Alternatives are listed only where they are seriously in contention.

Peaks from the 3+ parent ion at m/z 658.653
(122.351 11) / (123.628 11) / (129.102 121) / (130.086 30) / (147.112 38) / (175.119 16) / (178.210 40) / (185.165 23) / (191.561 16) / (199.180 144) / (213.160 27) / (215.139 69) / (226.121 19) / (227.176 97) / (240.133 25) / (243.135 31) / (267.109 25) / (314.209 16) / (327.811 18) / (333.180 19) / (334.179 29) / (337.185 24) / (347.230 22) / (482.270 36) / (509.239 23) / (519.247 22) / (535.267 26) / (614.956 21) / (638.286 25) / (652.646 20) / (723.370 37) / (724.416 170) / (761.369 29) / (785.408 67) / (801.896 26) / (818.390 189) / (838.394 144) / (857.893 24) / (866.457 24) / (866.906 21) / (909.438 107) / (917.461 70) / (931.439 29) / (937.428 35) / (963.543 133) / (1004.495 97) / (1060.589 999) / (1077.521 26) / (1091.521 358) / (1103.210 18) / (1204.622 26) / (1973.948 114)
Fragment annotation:
  147.112 y1
  347.230 y3
  723.370 y6
  838.394 y7
  909.438 y8
  801.896 y14++
  243.135 b2
  509.239 b4
  638.286 b5
  937.428 b8
  857.893 b15++
  129.102 y1-H2O
  130.086 y1-NH3
  215.139 a2
  652.646 prec-H2O+++
  1973.948 prec
Likeliest peptide: LEEHELADKADFNDSLK 99%
Modifications: none
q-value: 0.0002
Protein match: SH2 domain-containing protein 4A-like (LOC113497695, A0A7E5VXX2)
Position in protein: 170-186
Protein's organism: Trichoplusia ni
Neutral mass: 1972.937 Da
Order not fixed by the main ion series: L1-E2, L6-D8, F12-D14

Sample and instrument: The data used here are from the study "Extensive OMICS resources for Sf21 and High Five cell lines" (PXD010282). The study's record names Spodoptera frugiperda and Trichoplusia ni. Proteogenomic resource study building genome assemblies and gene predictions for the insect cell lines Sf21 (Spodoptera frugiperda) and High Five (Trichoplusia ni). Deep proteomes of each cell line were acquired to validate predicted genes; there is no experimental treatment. For digestion, trypsin was used. Charge deconvolution was applied to those fragments whose charge was readable.